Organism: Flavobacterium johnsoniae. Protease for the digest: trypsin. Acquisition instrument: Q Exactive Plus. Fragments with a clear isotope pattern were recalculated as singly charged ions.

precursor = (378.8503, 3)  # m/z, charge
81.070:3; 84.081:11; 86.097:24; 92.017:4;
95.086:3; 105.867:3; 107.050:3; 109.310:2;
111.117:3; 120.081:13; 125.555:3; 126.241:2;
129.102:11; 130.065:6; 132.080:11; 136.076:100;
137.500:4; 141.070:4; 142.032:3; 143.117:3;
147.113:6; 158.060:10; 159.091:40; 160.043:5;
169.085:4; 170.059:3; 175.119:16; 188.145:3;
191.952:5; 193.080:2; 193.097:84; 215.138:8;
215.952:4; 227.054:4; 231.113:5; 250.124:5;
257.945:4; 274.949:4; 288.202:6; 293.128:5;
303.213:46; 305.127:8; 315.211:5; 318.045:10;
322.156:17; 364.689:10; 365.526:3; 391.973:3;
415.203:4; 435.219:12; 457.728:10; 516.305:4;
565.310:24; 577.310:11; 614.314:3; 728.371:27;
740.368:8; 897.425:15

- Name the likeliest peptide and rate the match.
  #1 GYWYFDKR - confident

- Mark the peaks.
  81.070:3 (unassigned); 84.081:11 (immonium K-NH3); 86.097:24 (unassigned); 92.017:4 (unassigned);
95.086:3 (unassigned); 105.867:3 (unassigned); 107.050:3 (unassigned); 109.310:2 (unassigned);
111.117:3 (unassigned); 120.081:13 (immonium F); 125.555:3 (unassigned); 126.241:2 (unassigned);
129.102:11 (unassigned); 130.065:6 (unassigned); 132.080:11 (unassigned); 136.076:100 (immonium Y);
137.500:4 (unassigned); 141.070:4 (unassigned); 142.032:3 (unassigned); 143.117:3 (unassigned);
147.113:6 (unassigned); 158.060:10 (unassigned); 159.091:40 (immonium W); 160.043:5 (unassigned);
169.085:4 (unassigned); 170.059:3 (unassigned); 175.119:16 (y1); 188.145:3 (unassigned);
191.952:5 (unassigned); 193.080:2 (unassigned); 193.097:84 (a2); 215.138:8 (unassigned);
215.952:4 (unassigned); 227.054:4 (unassigned); 231.113:5 (unassigned); 250.124:5 (unassigned);
257.945:4 (unassigned); 274.949:4 (unassigned); 288.202:6 (unassigned); 293.128:5 (unassigned);
303.213:46 (y2); 305.127:8 (unassigned); 315.211:5 (unassigned); 318.045:10 (unassigned);
322.156:17 (unassigned); 364.689:10 (y5^2); 365.526:3 (unassigned); 391.973:3 (unassigned);
415.203:4 (unassigned); 435.219:12 (unassigned); 457.728:10 (y6^2); 516.305:4 (unassigned);
565.310:24 (y4); 577.310:11 (unassigned); 614.314:3 (unassigned); 728.371:27 (y5);
740.368:8 (unassigned); 897.425:15 (y6-NH3)

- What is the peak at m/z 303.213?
  m/z 303.213, ion y2, the last 2 residues (KR), charge 1+.

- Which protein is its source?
  GldN (gldN, Q5EGM2), residues 205 to 212 (not unique: other genes encoding it, 4).

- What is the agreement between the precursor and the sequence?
  Computed m/z 378.8504, giving -0.3 ppm error.

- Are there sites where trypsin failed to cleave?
  Missed cleavages: 1; C-terminal to K7.